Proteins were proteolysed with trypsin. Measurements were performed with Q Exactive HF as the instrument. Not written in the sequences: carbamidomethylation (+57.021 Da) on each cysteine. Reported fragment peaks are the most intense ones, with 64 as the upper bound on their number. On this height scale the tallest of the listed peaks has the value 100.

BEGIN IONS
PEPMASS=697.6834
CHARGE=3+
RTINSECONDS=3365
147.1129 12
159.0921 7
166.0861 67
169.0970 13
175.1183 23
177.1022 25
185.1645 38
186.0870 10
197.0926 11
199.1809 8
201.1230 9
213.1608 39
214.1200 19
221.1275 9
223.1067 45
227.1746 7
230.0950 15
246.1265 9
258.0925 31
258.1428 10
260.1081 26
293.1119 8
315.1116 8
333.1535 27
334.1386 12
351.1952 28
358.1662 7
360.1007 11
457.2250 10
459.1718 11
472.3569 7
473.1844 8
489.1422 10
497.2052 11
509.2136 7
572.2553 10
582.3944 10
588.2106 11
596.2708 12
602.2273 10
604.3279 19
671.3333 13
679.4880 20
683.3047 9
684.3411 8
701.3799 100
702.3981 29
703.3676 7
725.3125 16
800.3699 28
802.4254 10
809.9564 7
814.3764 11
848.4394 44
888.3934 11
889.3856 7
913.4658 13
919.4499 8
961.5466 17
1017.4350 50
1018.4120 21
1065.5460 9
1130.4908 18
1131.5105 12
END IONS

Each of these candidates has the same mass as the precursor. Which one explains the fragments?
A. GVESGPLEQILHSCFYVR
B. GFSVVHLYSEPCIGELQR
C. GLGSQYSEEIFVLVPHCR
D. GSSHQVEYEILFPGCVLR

Final answer: D, GSSHQVEYEILFPGCVLR.

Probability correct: 0.99
Assignments: 175.1183 (y1), 315.1116 (int PGC), 351.1952 (y6^2), 497.2052 (b5), 509.2136 (b9^2), 596.2708 (b6), 604.3279 (y5), 684.3411 (y6-17), 701.3799 (y6), 725.3125 (b7), 848.4394 (y7), 888.3934 (b8), 961.5466 (y8), 1017.4350 (b9), 1130.4908 (b10)